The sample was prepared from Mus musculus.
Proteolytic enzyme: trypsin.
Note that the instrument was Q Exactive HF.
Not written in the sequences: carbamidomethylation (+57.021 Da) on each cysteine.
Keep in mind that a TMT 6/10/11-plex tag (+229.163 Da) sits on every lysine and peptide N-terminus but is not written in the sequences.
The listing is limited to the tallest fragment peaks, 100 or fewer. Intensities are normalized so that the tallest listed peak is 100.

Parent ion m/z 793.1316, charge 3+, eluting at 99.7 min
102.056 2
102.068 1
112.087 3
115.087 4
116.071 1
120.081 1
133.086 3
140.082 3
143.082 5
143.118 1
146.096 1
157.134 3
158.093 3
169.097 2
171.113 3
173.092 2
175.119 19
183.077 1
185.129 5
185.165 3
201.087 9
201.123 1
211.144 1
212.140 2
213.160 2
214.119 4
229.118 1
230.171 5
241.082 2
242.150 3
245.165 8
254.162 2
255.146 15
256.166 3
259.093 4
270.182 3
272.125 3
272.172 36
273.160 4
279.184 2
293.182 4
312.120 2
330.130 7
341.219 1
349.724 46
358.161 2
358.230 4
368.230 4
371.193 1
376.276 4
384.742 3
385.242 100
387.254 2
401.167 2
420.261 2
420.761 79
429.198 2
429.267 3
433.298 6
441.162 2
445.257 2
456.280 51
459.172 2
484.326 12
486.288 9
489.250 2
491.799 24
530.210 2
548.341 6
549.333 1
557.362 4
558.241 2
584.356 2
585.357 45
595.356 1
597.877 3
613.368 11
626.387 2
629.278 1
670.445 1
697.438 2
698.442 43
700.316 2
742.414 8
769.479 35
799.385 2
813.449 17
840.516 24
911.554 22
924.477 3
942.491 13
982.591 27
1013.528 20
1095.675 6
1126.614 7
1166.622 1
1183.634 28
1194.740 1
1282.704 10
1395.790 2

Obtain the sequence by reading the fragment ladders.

For precursor m/z 793.1316 and charge 3+: neutral mass 2376.373 Da.

y ions: C-terminus first, starting mass water plus a proton (19.018):
y1 175.119: +156.101 = R
y2 272.172: +97.053 = P
y4 484.326: +212.154 = a gap (could be L/I + V, in either order)
y5 613.368: +129.042 = E
y6 742.414: +129.046 = E
y7 813.449: +71.035 = A
y8 942.491: +129.042 = E
y9 1013.528: +71.037 = A
y10 1126.614: +113.086 = L/I
y11 1183.634: +57.020 = G
y12 1282.704: +99.070 = V
y13 1395.790: +113.086 = L/I
Remaining mass between the last y ion and MH+: 981.59 = a gap, not read here

The b series is read from the N-terminus and starts from a proton (1.007):
b1 358.230: +357.223 = Q with the terminal +229.16
b2 429.267: +71.037 = A
b3 486.288: +57.021 = G
b4 585.357: +99.069 = V
b5 698.442: +113.085 = L/I
b6 769.479: +71.037 = A
b7 840.516: +71.037 = A
b8 911.554: +71.038 = A
b9 982.591: +71.037 = A
b10 1095.675: +113.084 = L/I
b11 1194.740: +99.065 = V

Putting the steps together: QAGVLAAAALVGLAEAEE<gap 212.154>PR. This is not a full sequence. L stands for leucine or isoleucine, which have the same mass.

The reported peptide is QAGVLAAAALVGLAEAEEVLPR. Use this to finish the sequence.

- VL: calculated 212.152, observed 212.154
The whole peptide comes to 2376.358 Da, against 2376.373 measured.

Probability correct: 99%
Matched peaks: Imm-E = 102.056, Imm-R-NH3 = 112.087, int AA-CO = 115.087, int AA = 143.082, int GL-CO = 143.118, int LA-CO = 157.134, y1-NH3 = 158.093, int GL = 171.113, int AE-CO = 173.092, y1 = 175.119, int AE-H2O = 183.077, int LA = 185.129, int VL-CO = 185.165, int AE = 201.087, int EV-CO = 201.123, int LP = 211.144, int VL = 213.160, int AAA = 214.119, int EV = 229.118, whole tag = 230.171, int EE-H2O = 241.082, int GLA = 242.150, y2-H2O = 254.162, y2-NH3 = 255.146, int LAA = 256.166, int EE = 259.093, int GVL = 270.182, int AEA = 272.125, y2 = 272.172, int EAE-H2O = 312.120, int EAE = 330.130, int AGVL = 341.219, int EEV = 358.161, b1 = 358.230, y3-NH3 = 368.230, int GLAE = 371.193, int AEAE = 401.167, int AEEV = 429.198, b2 = 429.267, int EAEE = 459.172, y4 = 484.326, b3 = 486.288, a4 = 557.362, b4 = 585.357, y5-H2O = 595.356, y5 = 613.368, a5 = 670.445, b5 = 698.442, y6 = 742.414, b6 = 769.479, y7 = 813.449, b7 = 840.516, b8 = 911.554, y8-H2O = 924.477, y8 = 942.491, b9 = 982.591, y9 = 1013.528, b10 = 1095.675, y10 = 1126.614, y11 = 1183.634, b11 = 1194.740, y12 = 1282.704, y13 = 1395.790